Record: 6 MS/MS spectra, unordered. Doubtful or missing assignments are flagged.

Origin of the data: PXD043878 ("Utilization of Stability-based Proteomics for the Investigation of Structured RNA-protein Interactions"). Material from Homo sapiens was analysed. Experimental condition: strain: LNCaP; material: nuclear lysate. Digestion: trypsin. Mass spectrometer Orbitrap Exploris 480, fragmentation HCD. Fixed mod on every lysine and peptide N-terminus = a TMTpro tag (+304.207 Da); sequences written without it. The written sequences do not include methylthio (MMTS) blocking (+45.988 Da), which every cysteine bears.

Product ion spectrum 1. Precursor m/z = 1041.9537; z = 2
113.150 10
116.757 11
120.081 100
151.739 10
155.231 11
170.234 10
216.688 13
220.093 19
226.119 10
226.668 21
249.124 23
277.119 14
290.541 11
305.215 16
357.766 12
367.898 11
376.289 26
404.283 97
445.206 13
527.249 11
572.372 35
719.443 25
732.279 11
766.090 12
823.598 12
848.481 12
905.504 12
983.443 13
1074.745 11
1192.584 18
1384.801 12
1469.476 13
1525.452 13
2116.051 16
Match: VPAFEGDDGFCVFESN [high]
Precursor mass error: -5.1 ppm
Explained intensity: 62%
Peak labels:
113.150 10 n/a
116.757 11 n/a
120.081 100 immonium F
151.739 10 n/a
155.231 11 n/a
170.234 10 n/a
216.688 13 n/a
220.093 19 y2
226.119 10 n/a
226.668 21 n/a
249.124 23 internal FE-28
277.119 14 internal FE
290.541 11 n/a
305.215 16 whole tag
357.766 12 n/a
367.898 11 n/a
376.289 26 a1
404.283 97 b1
445.206 13 internal PAFE
527.249 11 n/a
572.372 35 b3
719.443 25 b4
732.279 11 n/a
766.090 12 n/a
823.598 12 n/a
848.481 12 b5
905.504 12 b6
983.443 13 n/a
1074.745 11 n/a
1192.584 18 b9
1384.801 12 n/a
1469.476 13 n/a
1525.452 13 n/a
2116.051 16 n/a

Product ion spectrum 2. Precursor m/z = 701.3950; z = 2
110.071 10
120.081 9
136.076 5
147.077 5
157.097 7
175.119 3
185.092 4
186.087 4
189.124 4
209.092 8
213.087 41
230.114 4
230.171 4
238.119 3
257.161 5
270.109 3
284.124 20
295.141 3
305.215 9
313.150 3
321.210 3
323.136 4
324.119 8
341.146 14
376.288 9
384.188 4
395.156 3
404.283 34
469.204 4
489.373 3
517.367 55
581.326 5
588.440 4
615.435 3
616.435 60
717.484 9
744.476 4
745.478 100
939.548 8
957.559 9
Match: VLVEPDAGAGVA [very high]
Precursor mass error: -5.8 ppm
Explained intensity: 80%
Peak labels:
110.071 10 n/a
120.081 9 n/a
136.076 5 n/a
147.077 5 n/a
157.097 7 internal GV
175.119 3 n/a
185.092 4 internal PD-28
186.087 4 internal GAG
189.124 4 y2
209.092 8 n/a
213.087 41 internal PD
230.114 4 n/a
230.171 4 n/a
238.119 3 n/a
257.161 5 n/a
270.109 3 n/a
284.124 20 internal PDA
295.141 3 n/a
305.215 9 whole tag
313.150 3 n/a
321.210 3 n/a
323.136 4 n/a
324.119 8 n/a
341.146 14 internal PDAG
376.288 9 a1
384.188 4 n/a
395.156 3 n/a
404.283 34 b1
469.204 4 internal PDAGAG
489.373 3 a2
517.367 55 b2
581.326 5 n/a
588.440 4 a3
615.435 3 n/a
616.435 60 b3
717.484 9 a4
744.476 4 n/a
745.478 100 b4
939.548 8 b6-18
957.559 9 b6

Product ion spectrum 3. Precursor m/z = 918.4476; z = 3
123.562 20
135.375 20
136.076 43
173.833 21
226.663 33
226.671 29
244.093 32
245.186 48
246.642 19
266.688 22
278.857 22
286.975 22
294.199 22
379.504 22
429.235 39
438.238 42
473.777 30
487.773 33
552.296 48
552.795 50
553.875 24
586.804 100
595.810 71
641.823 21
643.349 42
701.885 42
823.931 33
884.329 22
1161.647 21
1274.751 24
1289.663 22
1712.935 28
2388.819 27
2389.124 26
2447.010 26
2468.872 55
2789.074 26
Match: FAHTNVESLVNEYDDNGEGIIL [high]
Precursor mass error: -11.1 ppm
Explained intensity: 48%
Peak labels:
123.562 20 n/a
135.375 20 n/a
136.076 43 immonium Y
173.833 21 n/a
226.663 33 n/a
226.671 29 n/a
244.093 32 internal NE
245.186 48 y2
246.642 19 n/a
266.688 22 n/a
278.857 22 n/a
286.975 22 n/a
294.199 22 n/a
379.504 22 n/a
429.235 39 b5-18^2+
438.238 42 b5^2+
473.777 30 n/a
487.773 33 b6^2+
552.296 48 b7^2+
552.795 50 b7^2+ isotope
553.875 24 n/a
586.804 100 b8-18^2+
595.810 71 b8^2+
641.823 21 n/a
643.349 42 b9-18^2+
701.885 42 b10^2+
823.931 33 n/a
884.329 22 n/a
1161.647 21 n/a
1274.751 24 n/a
1289.663 22 n/a
1712.935 28 n/a
2388.819 27 n/a
2389.124 26 n/a
2447.010 26 n/a
2468.872 55 n/a
2789.074 26 n/a

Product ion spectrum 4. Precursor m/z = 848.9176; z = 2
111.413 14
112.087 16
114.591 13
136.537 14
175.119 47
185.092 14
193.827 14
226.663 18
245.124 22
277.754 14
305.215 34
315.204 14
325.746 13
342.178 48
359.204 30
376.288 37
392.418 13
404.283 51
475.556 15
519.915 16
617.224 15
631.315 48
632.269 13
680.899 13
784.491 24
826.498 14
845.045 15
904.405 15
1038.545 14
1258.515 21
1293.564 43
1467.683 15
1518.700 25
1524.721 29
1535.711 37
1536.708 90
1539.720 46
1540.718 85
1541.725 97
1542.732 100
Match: VSNTSSGEGSQPSR [moderate]
Peak labels:
111.413 14 n/a
112.087 16 immonium R-17
114.591 13 n/a
136.537 14 n/a
175.119 47 y1
185.092 14 n/a
193.827 14 n/a
226.663 18 n/a
245.124 22 y2-17
277.754 14 n/a
305.215 34 whole tag
315.204 14 n/a
325.746 13 n/a
342.178 48 y3-17
359.204 30 y3
376.288 37 a1
392.418 13 n/a
404.283 51 b1
475.556 15 n/a
519.915 16 n/a
617.224 15 n/a
631.315 48 y6
632.269 13 n/a
680.899 13 n/a
784.491 24 n/a
826.498 14 n/a
845.045 15 n/a
904.405 15 y9
1038.545 14 n/a
1258.515 21 n/a
1293.564 43 y13
1467.683 15 n/a
1518.700 25 n/a
1524.721 29 n/a
1535.711 37 n/a
1536.708 90 n/a
1539.720 46 n/a
1540.718 85 n/a
1541.725 97 n/a
1542.732 100 n/a

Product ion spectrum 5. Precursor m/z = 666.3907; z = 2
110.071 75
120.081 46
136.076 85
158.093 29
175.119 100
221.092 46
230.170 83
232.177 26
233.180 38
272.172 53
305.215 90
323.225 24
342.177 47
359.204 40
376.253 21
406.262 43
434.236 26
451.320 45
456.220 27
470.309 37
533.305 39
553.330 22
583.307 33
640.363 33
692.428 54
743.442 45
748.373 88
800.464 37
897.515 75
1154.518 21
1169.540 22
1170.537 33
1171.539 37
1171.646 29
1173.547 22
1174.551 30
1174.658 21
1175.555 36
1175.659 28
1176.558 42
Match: no reliable match

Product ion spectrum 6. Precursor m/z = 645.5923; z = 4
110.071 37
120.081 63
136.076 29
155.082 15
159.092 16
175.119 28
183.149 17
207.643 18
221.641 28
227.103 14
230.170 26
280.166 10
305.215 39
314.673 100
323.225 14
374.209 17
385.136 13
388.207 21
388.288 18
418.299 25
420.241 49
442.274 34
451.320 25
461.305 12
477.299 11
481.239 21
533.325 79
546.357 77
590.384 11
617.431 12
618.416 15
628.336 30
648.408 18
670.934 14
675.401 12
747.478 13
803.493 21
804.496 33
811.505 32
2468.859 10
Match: HADFADECPKPELLAIR [high]
Precursor mass error: -5.1 ppm
Explained intensity: 41%
Peak labels:
110.071 37 immonium H
120.081 63 immonium F
136.076 29 n/a
155.082 15 n/a
159.092 16 n/a
175.119 28 y1
183.149 17 n/a
207.643 18 n/a
221.641 28 b1^2+
227.103 14 n/a
230.170 26 n/a
280.166 10 n/a
305.215 39 whole tag
314.673 100 b3^2+
323.225 14 n/a
374.209 17 n/a
385.136 13 n/a
388.207 21 b4^2+
388.288 18 n/a
418.299 25 n/a
420.241 49 n/a
442.274 34 b1
451.320 25 n/a
461.305 12 n/a
477.299 11 n/a
481.239 21 b6^2+
533.325 79 n/a
546.357 77 n/a
590.384 11 n/a
617.431 12 n/a
618.416 15 n/a
628.336 30 b3
648.408 18 n/a
670.934 14 y9^2+
675.401 12 n/a
747.478 13 n/a
803.493 21 n/a
804.496 33 n/a
811.505 32 y7
2468.859 10 n/a